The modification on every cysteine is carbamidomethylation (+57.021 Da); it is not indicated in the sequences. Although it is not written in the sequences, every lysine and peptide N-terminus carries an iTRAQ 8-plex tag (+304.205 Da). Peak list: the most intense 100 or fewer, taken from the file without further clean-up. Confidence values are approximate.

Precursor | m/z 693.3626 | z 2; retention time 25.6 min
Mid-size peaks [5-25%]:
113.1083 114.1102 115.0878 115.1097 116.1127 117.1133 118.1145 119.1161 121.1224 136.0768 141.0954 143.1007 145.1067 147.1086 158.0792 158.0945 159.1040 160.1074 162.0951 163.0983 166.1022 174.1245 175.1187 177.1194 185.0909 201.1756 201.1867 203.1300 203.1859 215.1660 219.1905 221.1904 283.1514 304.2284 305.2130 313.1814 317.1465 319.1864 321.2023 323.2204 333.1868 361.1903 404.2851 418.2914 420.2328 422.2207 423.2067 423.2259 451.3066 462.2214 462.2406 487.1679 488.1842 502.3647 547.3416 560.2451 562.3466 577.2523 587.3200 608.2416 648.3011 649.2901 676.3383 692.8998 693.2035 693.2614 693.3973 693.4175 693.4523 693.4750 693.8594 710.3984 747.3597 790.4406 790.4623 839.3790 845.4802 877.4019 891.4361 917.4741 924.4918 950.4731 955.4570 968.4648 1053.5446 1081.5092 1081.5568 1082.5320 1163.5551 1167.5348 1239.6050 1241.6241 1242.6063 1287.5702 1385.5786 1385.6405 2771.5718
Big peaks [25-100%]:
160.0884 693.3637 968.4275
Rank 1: IEYVDETGR
Estimated confidence: high
Not ruled out: none close
Chemical formula: C53[13C]7H96N15[15N]O21; Theoretical neutral mass: 1384.7141 Da; Share of listed intensity explained: 34%; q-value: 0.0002; Protein match: U4/U6.U5 tri-snRNP-associated protein 1 (Sart1, Q9Z315); Residues: 716-724; Precursor neutral mass: 1384.711 Da; Order not shown by the fragments: T7-G8
Annotation: y1 = 175.1187 | y3 = 333.1868 | y4 = 462.2214 | y5 = 577.2523 | y6 = 676.3383 | y7 = 839.3790 | y8 = 968.4275 | b1 = 418.2914 | b2 = 547.3416 | b3 = 710.3984 | b5 = 924.4918 | b6 = 1053.5446 | y1-NH3 = 158.0945 | p++ = 693.3637 | imm(Y) = 136.0768 | whole tag = 305.2130 | reporter ion = 113.1083 | reporter ion = 114.1102 | reporter ion = 115.1097 | reporter ion = 116.1127 | reporter ion = 117.1133 | reporter ion = 118.1145 | reporter ion = 119.1161 | reporter ion = 121.1224

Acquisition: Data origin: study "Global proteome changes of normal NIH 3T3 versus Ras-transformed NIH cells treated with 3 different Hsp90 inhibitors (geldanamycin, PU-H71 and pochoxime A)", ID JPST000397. The sample was sourced from Mus musculus. Experimental condition: material: cultured fibroblast cells; time: 24 h treatment; medium: DMEM with 10% fetal bovine serum; mixed in run: normal NIH-3T3 and Ras-transformed NIH-3T3 cells treated with vehicle (DMSO), geldanamycin, PU-H71 or pochoxime A. Peptides were generated by digestion with trypsin. The instrument in this experiment was TripleTOF 5600.